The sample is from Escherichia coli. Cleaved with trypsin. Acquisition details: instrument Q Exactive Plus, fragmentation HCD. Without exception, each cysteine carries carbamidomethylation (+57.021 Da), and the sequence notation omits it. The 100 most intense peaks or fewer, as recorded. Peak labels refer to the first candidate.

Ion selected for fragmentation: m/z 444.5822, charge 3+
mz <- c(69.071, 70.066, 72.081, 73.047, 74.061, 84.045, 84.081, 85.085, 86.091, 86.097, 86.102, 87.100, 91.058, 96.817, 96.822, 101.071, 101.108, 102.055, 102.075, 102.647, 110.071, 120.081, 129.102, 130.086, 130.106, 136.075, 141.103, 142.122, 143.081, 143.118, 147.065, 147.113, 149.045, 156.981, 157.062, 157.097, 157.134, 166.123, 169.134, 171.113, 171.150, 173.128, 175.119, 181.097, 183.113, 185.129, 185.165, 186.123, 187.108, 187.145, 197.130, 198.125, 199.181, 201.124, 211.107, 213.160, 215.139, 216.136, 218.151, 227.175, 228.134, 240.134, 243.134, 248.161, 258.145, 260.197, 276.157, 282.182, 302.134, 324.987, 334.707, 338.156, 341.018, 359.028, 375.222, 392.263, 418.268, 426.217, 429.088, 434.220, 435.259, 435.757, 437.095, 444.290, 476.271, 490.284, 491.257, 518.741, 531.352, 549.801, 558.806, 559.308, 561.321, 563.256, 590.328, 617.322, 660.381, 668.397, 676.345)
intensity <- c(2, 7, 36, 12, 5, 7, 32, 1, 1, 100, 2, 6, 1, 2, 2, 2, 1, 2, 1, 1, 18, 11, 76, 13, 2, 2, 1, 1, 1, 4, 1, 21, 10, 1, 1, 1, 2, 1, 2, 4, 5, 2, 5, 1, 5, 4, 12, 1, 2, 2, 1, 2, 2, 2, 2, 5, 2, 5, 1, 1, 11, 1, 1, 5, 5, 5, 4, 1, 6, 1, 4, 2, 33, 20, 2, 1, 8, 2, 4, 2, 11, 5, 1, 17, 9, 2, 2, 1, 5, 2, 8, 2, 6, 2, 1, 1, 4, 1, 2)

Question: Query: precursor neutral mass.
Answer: (m/z − 1.00728) × 3 = 1330.725 Da.

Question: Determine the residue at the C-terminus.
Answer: K, that is, lysine.

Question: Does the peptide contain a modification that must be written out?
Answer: None to report.

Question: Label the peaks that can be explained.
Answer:
* 86.097 = imm. L/I
* 129.102 = y1-H2O
* 72.081 = imm. V
* 84.081 = imm. K-NH3
* 147.113 = y1
* 110.071 = imm. H
* 130.086 = y1-NH3
* 120.081 = imm. F
* 558.806 = y10^2
* 418.268 = y4
* 302.134 = int(SDV)
* 87.100 = imm. L/I 13C
* 216.136 = b2
* 248.161 = y2
* 531.352 = y5
* 74.061 = y1^2
* 334.707 = y6^2
* 549.801 = y10-H2O^2
* 559.308 = y10^2 13C
* 130.106 = y1-H2O 13C
* 198.125 = b2-H2O
* 201.124 = y4-NH3^2
* 143.081 = b3-H2O^2
* 85.085 = imm. K-NH3 13C
* 668.397 = y6
* 101.108 = imm. K

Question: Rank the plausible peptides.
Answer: SKSDVFHLGLTK
ID confidence: 99%

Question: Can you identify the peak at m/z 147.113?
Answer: The peak at m/z 147.113 is the ion y1, which here means the last residue (K), charge 1+.

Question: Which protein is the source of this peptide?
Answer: Uridine phosphorylase (udp, P12758), residues 2 to 13.

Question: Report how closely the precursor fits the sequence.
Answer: The deviation from the calculated m/z of 444.5821 is +0.2 ppm.

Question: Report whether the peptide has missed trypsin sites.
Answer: 1 in total, after K2.